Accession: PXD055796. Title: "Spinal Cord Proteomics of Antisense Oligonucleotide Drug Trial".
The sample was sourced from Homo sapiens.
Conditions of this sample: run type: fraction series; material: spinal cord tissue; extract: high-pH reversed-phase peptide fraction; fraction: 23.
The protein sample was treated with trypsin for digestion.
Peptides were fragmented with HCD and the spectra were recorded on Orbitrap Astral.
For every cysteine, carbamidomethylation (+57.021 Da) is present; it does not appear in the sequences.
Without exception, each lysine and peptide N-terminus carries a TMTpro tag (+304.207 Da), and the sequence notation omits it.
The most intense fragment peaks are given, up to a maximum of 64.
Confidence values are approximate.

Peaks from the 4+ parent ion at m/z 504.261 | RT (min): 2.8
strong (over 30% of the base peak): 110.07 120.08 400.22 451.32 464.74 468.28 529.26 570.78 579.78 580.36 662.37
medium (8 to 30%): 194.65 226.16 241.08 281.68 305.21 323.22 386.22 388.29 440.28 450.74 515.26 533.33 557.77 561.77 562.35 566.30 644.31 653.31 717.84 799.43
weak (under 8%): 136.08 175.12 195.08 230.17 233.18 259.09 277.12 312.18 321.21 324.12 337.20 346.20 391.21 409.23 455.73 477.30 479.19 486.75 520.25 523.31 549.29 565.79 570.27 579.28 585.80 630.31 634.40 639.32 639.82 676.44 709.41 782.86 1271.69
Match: VEEHEETFEEK, probability 0.99
Modified residues: only the fixed ones; Formula: C76[13C]14H138N16[15N]4O31; Monoisotopic mass: 2013.0188 Da; Explained intensity: 75%; Backbone bonds with an ion: 9 of 10; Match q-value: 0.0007; Species: Homo sapiens; Observed mass: 2013.015 Da; Order taken from the database: V1-E2
Peaks accounted for: 451.32 is y1 | 226.16 is y1²⁺ | 580.36 is y2 | 709.41 is y3 | 533.33 is b2 | 662.37 is b3 | 799.43 is b4 | 400.22 is b4²⁺ | 464.74 is b5²⁺ | 529.26 is b6²⁺ | 579.78 is b7²⁺ | 653.31 is b8²⁺ | 717.84 is b9²⁺ | 562.35 is y2-H2O | 281.68 is y2-H2O²⁺ | 346.20 is y3-H2O²⁺ | 391.21 is b4-H2O²⁺ | 455.73 is b5-H2O²⁺ | 520.25 is b6-H2O²⁺ | 570.78 is b7-H2O²⁺ | 644.31 is b8-H2O²⁺ | 241.08 is EE-H2O internal | 259.09 is EE internal | 277.12 is FE internal | 110.07 is Imm-H | 120.08 is Imm-F | 305.21 is cleaved tag